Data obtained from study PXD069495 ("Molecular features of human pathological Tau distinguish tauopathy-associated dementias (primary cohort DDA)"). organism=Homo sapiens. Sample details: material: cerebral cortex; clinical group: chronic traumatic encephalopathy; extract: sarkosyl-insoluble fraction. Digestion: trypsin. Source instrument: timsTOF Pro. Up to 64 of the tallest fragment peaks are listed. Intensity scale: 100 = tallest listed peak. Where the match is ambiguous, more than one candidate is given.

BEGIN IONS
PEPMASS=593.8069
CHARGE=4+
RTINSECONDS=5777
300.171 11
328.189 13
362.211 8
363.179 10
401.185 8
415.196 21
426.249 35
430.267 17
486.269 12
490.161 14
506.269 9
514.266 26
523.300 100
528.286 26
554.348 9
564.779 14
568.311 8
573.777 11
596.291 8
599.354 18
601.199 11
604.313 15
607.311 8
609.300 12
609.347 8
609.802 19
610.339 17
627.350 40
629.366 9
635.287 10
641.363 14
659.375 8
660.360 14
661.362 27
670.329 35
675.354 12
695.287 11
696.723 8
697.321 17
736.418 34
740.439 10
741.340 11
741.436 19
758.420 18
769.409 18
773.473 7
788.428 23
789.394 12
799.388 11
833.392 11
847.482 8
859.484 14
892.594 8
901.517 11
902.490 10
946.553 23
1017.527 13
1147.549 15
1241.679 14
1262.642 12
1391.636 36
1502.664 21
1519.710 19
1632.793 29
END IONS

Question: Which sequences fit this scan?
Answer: LVDWIILQC(+71.04)AEDIEHPPPGR
ID confidence: confident, 99%

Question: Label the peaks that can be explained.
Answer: y4 (426.249), y5 (523.300), y6 (660.360), y7 (789.394), y8 (902.490), y9 (1017.527), y10(2+) (573.777), y11(2+) (609.300), y12 (1391.636), y13 (1519.710), y14 (1632.793), b3 (328.189), b4 (514.266), b5 (627.350), b6 (740.439), y5-NH3 (506.269), y10-H2O(2+) (564.779), y13-NH3 (1502.664), b5-H2O (609.347), a5 (599.354), int. WI (300.171), int. VDW (401.185), int. DWI (415.196), int. C(+71.04)AED (490.161), int. DWII (528.286)

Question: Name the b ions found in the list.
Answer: b3, b4, b5 and b6.

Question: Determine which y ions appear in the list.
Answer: y4, y5, y6, y7, y8, y9, y10, y11, y12, y13 and y14.

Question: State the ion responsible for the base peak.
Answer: m/z 523.300 is y5: the last 5 residues (PPPGR), charge 1+.

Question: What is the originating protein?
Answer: Transgelin-3 (TAGLN3, Q9UI15), residues 30 to 49.